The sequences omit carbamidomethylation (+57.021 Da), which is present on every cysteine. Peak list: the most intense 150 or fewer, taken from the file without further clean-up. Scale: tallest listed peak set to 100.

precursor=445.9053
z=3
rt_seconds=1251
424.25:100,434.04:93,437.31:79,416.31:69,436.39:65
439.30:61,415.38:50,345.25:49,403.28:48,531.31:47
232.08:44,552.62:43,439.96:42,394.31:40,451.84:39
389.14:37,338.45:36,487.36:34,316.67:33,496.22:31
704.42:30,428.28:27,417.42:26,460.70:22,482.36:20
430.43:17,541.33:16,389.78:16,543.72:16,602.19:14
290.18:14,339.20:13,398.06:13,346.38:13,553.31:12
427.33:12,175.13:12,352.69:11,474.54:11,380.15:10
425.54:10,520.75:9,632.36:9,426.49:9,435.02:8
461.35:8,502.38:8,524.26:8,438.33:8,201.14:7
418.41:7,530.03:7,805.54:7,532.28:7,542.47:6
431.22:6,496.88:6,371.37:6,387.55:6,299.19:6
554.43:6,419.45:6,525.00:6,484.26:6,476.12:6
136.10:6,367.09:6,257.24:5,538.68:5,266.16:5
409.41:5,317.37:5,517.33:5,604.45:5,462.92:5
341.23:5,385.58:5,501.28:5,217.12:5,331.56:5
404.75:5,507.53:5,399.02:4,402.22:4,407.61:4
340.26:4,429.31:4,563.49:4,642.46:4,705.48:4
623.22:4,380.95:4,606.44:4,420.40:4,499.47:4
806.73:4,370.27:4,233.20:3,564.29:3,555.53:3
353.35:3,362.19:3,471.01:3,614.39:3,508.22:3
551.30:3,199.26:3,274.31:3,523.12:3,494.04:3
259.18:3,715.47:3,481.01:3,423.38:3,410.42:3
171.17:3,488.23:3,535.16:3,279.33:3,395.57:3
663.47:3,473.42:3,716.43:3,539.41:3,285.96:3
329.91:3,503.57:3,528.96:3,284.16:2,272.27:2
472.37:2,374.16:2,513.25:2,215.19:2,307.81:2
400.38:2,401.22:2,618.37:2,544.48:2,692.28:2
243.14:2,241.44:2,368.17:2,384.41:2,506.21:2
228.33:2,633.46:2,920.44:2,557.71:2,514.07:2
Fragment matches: 175.13 (y1 +R), 232.08 (y2 +G), 345.25 (y3 +L), 416.31 (y4 +A), 531.31 (y5 +D), 632.36 (y6 +T), 316.67 (y6^2), 398.06 (y7^2 +Y), 541.33 (b5), 704.42 (b6 +Y), 352.69 (b6^2), 805.54 (b7 +T), 403.28 (b7^2), 920.44 (b8 +D), 460.70 (b8^2), 496.22 (b9^2 +A), 552.62 (b10^2 +L), 543.72 (b10-H2O^2), 439.96 (parent-H2O^3), 136.10 (Imm-Y), 417.42 (y4 M+1), 532.28 (y5 M+1), 542.47 (b5 M+1), 633.46 (y6 M+1), 705.48 (b6 M+1), 806.73 (b7 M+1)
Best hit: VRDLGYTDALGR (99%)
Formula: C57H94N18O19
Calculated monoisotopic mass: 1334.6943 Da
Intensity explained: 33%
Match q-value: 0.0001
Source protein: Uncharacterized protein (Tb08.5H5.480, Q57UJ2)
Order taken from the database: V1-G5

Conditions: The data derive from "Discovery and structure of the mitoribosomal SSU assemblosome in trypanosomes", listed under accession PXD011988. Derived from Trypanosoma brucei brucei TREU927. Sample details: strain: TREU927; material: affinity-purified mitoribosomal small subunit assembly intermediate. Digestion enzyme: trypsin. For these measurements the instrument was LTQ Orbitrap Elite. Fragments were measured at unit resolution, so match them within 0.5 m/z.